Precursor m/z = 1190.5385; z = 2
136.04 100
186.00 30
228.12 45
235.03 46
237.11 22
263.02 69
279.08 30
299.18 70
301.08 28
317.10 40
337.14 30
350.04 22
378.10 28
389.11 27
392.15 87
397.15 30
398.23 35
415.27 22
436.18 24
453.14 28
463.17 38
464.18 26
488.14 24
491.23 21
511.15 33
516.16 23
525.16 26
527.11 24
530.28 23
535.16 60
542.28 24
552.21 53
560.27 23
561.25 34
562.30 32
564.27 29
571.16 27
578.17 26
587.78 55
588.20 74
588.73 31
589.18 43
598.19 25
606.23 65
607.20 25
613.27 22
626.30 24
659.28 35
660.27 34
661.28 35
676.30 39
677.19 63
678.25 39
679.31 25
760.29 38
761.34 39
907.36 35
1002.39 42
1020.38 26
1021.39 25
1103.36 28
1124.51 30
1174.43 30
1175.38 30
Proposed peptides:
1. DM(+15.99)SGQAATELTAYLDYVINAMS (fairly confident, 90%)
Modified residues: oxidation on M2
Monoisotopic mass: 2379.0610 Da
Mass error: +0.6 ppm
Matched intensity: 37%
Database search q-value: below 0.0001
Protein: Phycobilisome protein (Tery_0983, Q117G1)
Location: 141-162
Taxon: Trichodesmium erythraeum
Matched peaks: 136.04: imm(Y); 588.20: b6-H2O; 263.02: b2; 606.23: b6; 677.19: b7; 535.16: b5 or y5; 235.03: a2; 1002.39: b10-H2O; 760.29: b8-H2O; 659.28: b7-H2O; 907.36: b9; 1175.38: b12-NH3; 1174.43: b12-H2O; 1103.36: b11-H2O; 389.11: b4-H2O; 578.17: a6; 1020.38: b10; 607.20: b6 M+1; 350.04: b3; 237.11: y2

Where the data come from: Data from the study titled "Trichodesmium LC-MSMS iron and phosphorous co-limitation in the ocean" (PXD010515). Derived from Trichodesmium erythraeum IMS101. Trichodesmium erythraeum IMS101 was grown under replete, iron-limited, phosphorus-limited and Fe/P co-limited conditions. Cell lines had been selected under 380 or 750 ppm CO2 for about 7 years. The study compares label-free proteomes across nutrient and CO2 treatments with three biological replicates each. Digested with trypsin. These spectra were measured on Orbitrap Fusion. Low-resolution MS/MS; allow 0.5 m/z on fragment masses.